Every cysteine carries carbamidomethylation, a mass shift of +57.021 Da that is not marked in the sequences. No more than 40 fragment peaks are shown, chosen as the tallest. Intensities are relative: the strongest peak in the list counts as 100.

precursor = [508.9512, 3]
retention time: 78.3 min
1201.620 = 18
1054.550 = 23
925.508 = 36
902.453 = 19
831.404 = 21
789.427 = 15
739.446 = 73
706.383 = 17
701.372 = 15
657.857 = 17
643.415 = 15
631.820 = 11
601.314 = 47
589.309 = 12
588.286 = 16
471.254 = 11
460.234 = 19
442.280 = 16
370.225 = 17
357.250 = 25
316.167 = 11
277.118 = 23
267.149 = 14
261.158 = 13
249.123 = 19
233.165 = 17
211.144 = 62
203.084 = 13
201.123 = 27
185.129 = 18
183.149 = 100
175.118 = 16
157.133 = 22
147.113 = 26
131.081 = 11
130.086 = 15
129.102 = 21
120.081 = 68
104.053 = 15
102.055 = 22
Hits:
1) LPIFEGEPIRPEK: 99%
Modifications: none; Formula: C71H113N17O20; Calculated monoisotopic mass: 1523.8348 Da; Cleavages seen: 7 of 12; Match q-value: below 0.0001
Ions assigned: 102.06 [imm. E]; 120.08 [imm. F]; 129.10 [y1-H2O]; 130.09 [y1-NH3]; 147.11 [y1]; 183.15 [a2]; 211.14 [b2]; 233.17 [internal IF-CO]; 249.12 [internal FE-CO]; 261.16 [internal IF]; 277.12 [internal FE]; 370.23 [y6^2]; 471.25 [y12^3]; 601.31 [y10^2]; 657.86 [y11^2]; 706.38 [y12^2]; 739.45 [y6]; 925.51 [y8]; 1054.55 [y9]; 1201.62 [y10]

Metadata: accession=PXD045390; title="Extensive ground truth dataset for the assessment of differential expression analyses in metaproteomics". The enzyme used for digestion was trypsin. The peptide ions were fragmented by HCD; the mass spectrometer was Orbitrap Exploris 480.